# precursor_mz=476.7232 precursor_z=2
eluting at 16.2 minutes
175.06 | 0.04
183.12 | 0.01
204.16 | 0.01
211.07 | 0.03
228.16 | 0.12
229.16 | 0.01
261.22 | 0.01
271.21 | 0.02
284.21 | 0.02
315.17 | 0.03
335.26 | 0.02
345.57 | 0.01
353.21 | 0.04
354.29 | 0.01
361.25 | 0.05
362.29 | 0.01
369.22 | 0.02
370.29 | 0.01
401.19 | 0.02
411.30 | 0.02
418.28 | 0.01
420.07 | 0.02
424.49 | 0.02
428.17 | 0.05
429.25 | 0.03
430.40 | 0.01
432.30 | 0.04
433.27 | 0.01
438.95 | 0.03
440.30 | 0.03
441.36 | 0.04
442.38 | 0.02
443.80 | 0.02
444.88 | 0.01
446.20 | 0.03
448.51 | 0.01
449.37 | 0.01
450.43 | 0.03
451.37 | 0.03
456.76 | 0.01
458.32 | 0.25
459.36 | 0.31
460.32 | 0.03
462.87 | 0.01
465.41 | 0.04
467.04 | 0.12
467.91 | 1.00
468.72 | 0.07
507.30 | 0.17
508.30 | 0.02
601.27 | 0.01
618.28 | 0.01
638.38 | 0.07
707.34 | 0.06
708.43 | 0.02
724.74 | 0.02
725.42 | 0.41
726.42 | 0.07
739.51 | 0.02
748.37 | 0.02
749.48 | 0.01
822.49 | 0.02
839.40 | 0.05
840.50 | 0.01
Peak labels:
* 211.07 = b2-NH3
* 228.16 = b2
* 315.17 = b3
* 335.26 = y3
* 428.17 = b4-H2O
* 432.30 = y4-H2O
* 446.20 = b4
* 467.91 = prec-H2O^2
* 507.30 = y5
* 508.30 = y5+i
* 638.38 = y6
* 707.34 = y7-H2O
* 708.43 = y7-H2O+i
* 725.42 = y7
* 726.42 = y7+i
* 839.40 = y8
* 840.50 = y8+i
ID: LNSMGDTSK - very strong, 99%
PTMs: none
Elemental formula: C37H65N11O16S
Precursor mass error: -1.4 ppm
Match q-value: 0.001
Protein: ATP-dependent Clp protease ATP-binding subunit ClpC (SAMN02745229_03135, A0A1M6BDV8)
Residues: 408-416
Species: Butyrivibrio fibrisolvens

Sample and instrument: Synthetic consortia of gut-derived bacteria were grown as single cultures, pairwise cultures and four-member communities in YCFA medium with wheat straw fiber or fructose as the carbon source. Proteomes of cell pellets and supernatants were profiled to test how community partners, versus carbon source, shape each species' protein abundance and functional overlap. Experimental condition: medium: YCFA medium. Protein cleavage by trypsin. Frag. method: CID. The fragment scans are low resolution (about ±0.5 m/z).